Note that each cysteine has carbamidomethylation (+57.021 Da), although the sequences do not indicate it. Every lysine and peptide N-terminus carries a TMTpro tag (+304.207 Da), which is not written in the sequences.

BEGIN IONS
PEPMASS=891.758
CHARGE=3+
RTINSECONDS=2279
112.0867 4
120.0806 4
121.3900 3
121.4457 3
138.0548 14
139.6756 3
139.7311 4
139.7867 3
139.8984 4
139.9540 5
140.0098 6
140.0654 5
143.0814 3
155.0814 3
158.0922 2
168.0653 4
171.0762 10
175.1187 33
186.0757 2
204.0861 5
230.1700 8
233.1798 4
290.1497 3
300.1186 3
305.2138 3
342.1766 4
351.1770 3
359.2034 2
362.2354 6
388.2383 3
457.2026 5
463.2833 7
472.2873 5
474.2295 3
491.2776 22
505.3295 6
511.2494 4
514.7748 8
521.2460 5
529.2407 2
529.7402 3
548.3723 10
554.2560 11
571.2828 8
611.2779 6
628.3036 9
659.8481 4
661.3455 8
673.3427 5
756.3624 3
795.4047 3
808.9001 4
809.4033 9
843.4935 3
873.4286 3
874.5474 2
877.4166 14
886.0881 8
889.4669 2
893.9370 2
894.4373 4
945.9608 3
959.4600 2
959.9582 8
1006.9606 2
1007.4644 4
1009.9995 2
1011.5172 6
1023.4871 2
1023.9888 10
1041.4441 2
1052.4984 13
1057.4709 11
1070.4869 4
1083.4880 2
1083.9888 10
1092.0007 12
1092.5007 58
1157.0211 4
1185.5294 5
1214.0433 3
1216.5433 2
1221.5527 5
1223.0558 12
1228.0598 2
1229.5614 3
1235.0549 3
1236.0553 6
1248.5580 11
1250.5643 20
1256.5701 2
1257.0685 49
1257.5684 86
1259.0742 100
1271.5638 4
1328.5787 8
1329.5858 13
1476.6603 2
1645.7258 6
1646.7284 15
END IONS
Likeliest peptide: GEP(+15.99)GPGGRP(+15.99)GFP(+15.99)GTP(+15.99)GMQGPP(+15.99)GER
Assignment confidence: leaning, 70%
Observed mass: 2672.252 Da
Peak assignments: R-NH3 immonium 112.0867, F immonium 120.0806, y1-NH3 158.0922, y1 175.1187, int EP(+15.99)G 300.1186, tag ion 305.2138, b1 362.2354, y4-NH3 457.2026, a2 463.2833, y4 474.2295, b2 491.2776, b8 2+ 514.7748, y10 2+ 529.2407, y10 2+ iso1 529.7402, y5-NH3 554.2560, y5 571.2828, y6-NH3 611.2779, y6 628.3036, b4 661.3455, b11 2+ 673.3427, y7 756.3624, b14 2+ 808.9001, precursor-NH3 3+ 886.0881, b16 2+ 893.9370, b16 2+ iso1 894.4373, b17 2+ 959.4600, y20 2+ 1006.9606, y20 2+ iso1 1007.4644, b8-NH3 1011.5172, b18 2+ 1023.4871, y10 1057.4709, y22-NH3 2+ 1083.4880, y22 2+ 1092.0007, y13 1328.5787, y16 1645.7258

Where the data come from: Taxon: Homo sapiens. Protease for the digest: trypsin. Instrument = Orbitrap Exploris 480; fragmentation = HCD.